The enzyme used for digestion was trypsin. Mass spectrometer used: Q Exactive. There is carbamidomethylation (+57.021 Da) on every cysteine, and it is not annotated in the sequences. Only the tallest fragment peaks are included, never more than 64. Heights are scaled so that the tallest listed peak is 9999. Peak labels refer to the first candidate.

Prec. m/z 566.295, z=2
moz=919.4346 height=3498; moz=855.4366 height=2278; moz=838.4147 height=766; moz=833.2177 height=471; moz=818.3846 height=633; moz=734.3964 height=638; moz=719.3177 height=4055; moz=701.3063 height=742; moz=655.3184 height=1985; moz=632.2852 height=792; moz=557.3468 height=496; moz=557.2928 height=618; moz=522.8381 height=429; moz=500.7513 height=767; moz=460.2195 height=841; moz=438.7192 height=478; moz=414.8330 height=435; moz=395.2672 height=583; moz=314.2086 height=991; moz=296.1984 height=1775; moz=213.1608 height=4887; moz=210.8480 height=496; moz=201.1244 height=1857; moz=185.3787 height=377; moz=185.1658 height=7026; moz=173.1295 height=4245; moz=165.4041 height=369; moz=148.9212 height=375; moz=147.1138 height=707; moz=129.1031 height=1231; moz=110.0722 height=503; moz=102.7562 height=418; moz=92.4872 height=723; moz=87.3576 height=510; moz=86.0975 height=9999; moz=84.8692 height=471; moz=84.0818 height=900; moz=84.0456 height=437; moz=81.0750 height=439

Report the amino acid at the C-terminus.
Lysine, i.e. K.

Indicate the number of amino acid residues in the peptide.
Its length is 10 residues.

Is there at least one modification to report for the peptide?
Yes, as follows: oxidation on M7.

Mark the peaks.
86.0975 imm L/I, 185.1658 a2, 213.1608 b2, 173.1295 int(VT-CO), 719.3177 y6, 919.4346 y8, 855.4366 y8-CH4SO, 655.3184 y6-CH4SO, 201.1244 int(VT), 296.1984 b3-H2O, 129.1031 y1-H2O, 314.2086 b3, 84.0818 imm K-NH3, 460.2195 y8²⁺, 632.2852 y5, 500.7513 y9-H2O²⁺, 701.3063 y6-H2O, 147.1138 y1, 818.3846 y7, 557.2928 p-H2O²⁺, 395.2672 b4-H2O, 110.0722 imm H

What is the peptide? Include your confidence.
  IVTVSSM[+15.9949]NHK (very strong, 99%)

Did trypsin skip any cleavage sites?
No missed cleavages.

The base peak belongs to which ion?
It is imm L/I at m/z 86.0975: the immonium ion of leucine or isoleucine.

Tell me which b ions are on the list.
b2 and b3.